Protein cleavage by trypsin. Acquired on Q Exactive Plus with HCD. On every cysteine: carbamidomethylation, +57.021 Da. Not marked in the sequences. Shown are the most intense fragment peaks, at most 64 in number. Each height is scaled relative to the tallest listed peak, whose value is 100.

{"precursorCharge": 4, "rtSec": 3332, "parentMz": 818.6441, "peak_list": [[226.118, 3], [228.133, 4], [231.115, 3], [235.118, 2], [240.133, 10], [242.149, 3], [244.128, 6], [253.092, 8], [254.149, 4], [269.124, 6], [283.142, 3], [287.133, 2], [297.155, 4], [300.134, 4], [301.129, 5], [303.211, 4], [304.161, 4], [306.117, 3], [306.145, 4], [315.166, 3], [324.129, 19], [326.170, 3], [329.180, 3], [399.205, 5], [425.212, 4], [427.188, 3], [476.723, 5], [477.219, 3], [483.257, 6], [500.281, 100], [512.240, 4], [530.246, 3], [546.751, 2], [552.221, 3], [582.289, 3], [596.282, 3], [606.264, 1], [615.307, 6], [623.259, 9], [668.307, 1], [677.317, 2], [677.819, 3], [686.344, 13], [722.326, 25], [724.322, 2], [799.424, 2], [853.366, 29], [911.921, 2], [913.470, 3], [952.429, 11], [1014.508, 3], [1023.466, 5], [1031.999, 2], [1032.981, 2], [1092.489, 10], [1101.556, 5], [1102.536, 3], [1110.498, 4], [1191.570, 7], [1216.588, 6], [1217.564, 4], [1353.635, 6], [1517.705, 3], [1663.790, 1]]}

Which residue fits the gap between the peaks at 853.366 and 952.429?
Measured gap 99.063 versus residue mass 99.068: a match to valine (V).

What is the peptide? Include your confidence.
DAHPMAVMVASVGALSAFYHDSTNIADPVQ(deam)R
Conf.: very high, 98%

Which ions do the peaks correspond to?
226.118 (internal SVG-H2O), 228.133 (internal NI), 231.115 (internal VM), 235.118 (internal HP), 242.149 (internal GAL), 244.128 (internal SVG), 253.092 (internal HD), 287.133 (y(2)-NH3), 300.134 (internal PMA), 301.129 (internal YH), 304.161 (y(2)), 306.117 (b(3)-H2O), 306.145 (internal SAF), 315.166 (internal ASVG), 324.129 (b(3)), 326.170 (internal PVQ(deam)), 329.180 (internal TNI), 399.205 (internal PMAV), 427.188 (b(8)++), 476.723 (b(9)++), 483.257 (y(4)-NH3), 500.281 (y(4)), 512.240 (b(10)++), 530.246 (internal PMAVM), 546.751 (b(11)-H2O++), 552.221 (b(5)), 596.282 (b(12)-H2O++), 615.307 (y(5)), 623.259 (b(6)), 668.307 (y(12)-H2O++), 677.317 (y(12)++), 686.344 (y(6)), 722.326 (b(7)), 799.424 (y(7)), 853.366 (b(8)), 913.470 (y(8)), 952.429 (b(9)), 1014.508 (y(9)), 1023.466 (b(10)), 1031.999 (y(19)++), 1092.489 (b(11)-H2O), 1101.556 (y(10)), 1110.498 (b(11)), 1191.570 (b(12)-H2O), 1216.588 (y(11)), 1353.635 (y(12)), 1663.790 (y(14))

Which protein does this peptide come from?
Citrate synthase (gltA, A0A9W6GSQ0, Methylocystis echinoides), residues 128 to 158.

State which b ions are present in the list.
b3, b5, b6, b7, b8, b9, b10 and b11.

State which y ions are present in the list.
y2, y4, y5, y6, y7, y8, y9, y10, y11, y12, y14 and y19.